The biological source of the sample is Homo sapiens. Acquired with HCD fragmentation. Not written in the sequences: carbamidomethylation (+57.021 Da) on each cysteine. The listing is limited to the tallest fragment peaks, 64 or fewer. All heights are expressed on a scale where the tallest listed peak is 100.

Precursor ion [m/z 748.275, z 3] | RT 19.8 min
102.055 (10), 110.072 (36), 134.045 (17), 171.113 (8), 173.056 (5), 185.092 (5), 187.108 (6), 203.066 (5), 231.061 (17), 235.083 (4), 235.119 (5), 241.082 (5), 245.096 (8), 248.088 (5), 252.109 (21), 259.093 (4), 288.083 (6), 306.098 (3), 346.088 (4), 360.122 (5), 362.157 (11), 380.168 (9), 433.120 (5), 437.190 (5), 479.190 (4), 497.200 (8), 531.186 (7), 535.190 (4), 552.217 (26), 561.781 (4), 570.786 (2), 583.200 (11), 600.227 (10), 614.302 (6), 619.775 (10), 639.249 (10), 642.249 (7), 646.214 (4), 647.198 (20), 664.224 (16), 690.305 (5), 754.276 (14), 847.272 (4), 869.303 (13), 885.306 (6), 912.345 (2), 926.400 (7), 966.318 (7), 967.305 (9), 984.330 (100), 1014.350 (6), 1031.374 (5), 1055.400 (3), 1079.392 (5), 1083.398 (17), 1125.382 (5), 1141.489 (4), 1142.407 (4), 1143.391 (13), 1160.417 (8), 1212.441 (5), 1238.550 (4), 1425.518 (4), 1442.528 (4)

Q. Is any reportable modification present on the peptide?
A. Yes, the peptide bears oxidation on M16.

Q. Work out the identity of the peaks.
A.
134.05	y1 +D
248.09	y2 +N
664.22	y6
1031.37	y9 +ETH
1160.42	y10 +E
252.11	b2 +HN
380.17	b3 +Q
437.19	b4 +G
552.22	b5 +D
639.25	b6 +S
754.28	b7 +D
869.30	b8 +D
984.33	b9 +D
1083.40	b10 +V
1212.44	b11 +E
1442.53	b13 +ET
912.35	b16^2 +HPM(ox)
231.06	y2-17
288.08	y3-17
600.23	y6-64
646.21	y6-18
647.20	y6-17
885.31	y8-17
1014.35	y9-17
1142.41	y10-18
1143.39	y10-17
235.08	b2-17
362.16	b3-18
535.19	b5-17
966.32	b9-18
967.31	b9-17
1055.40	a10
173.06	internal GD
203.07	internal DS
235.12	internal HP
241.08	internal EE-18
245.10	internal PM(ox)
259.09	internal EE
346.09	internal DDD
360.12	internal PM(ox)D
433.12	internal DSDD
497.20	internal EETH
531.19	internal PM(ox)DGN
102.06	E immonium
110.07	H immonium

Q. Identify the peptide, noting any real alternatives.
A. HNQGDSDDDVEETHPM(ox)DGND
Certainty: very strong, 99%
Next best: n/a

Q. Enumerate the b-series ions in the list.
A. b2, b3, b4, b5, b6, b7, b8, b9, b10, b11, b13 and b16.